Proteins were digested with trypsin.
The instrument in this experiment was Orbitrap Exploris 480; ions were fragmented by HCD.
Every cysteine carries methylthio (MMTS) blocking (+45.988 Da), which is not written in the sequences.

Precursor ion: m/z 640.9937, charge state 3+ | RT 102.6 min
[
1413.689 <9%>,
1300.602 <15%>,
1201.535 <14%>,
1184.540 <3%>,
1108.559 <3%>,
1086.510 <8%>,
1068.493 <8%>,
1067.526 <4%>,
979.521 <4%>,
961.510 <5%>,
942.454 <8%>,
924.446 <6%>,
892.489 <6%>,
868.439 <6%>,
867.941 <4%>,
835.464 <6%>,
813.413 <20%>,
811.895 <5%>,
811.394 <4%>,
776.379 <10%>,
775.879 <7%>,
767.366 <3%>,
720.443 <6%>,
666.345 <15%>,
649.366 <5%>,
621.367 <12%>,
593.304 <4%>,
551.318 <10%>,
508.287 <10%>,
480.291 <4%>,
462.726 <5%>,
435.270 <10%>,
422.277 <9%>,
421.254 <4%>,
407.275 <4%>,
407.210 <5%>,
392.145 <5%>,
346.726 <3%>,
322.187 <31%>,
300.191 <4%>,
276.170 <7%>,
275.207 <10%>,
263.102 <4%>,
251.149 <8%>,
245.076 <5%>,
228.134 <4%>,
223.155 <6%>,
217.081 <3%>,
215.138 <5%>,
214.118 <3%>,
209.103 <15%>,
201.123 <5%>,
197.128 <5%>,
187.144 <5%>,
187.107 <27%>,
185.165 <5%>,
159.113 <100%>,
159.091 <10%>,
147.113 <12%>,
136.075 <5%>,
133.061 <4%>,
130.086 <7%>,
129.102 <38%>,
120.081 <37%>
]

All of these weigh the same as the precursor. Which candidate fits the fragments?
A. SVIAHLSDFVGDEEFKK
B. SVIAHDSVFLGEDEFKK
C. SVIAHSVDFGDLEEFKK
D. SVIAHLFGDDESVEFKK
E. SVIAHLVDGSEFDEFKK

SVIAHLVDGSEFDEFKK, listed as E.

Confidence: almost certain
Peak labels: y(1) +K 147.11; y(2) +K 275.21; y(3) +F 422.28; y(4) +E 551.32; y(5) +D 666.35; y(6) +F 813.41; y(6)++ 407.21; y(7) +E 942.45; y(9) +GS 1086.51; y(10) +D 1201.54; y(11) +V 1300.60; y(12) +L 1413.69; y(13)++ +H 775.88; y(14)++ +A 811.39; y(15)++ +I 867.94; b(2) +SV 187.11; b(3) +I 300.19; b(5) +AH 508.29; b(6) +L 621.37; b(7) +V 720.44; b(8) +D 835.46; b(9) +G 892.49; b(10) +S 979.52; b(11) +E 1108.56; y(1)-H2O 129.10; y(1)-NH3 130.09; y(7)-H2O 924.45; y(7)-H2O++ 462.73; y(9)-H2O 1068.49; y(13)-NH3++ 767.37; b(10)-H2O 961.51; a(2) 159.11; a(5) 480.29; int AH 209.10; int SE 217.08; int HL-CO 223.16; int DE 245.08; int HL 251.15; int FD 263.10; int FK 276.17; int IAH 322.19; int EFD 392.15; int VIAH 421.25; int IAHL 435.27; immonium F 120.08; y(13)++ 13C 776.38; y(14)++ 13C 811.90; y(15)++ 13C 868.44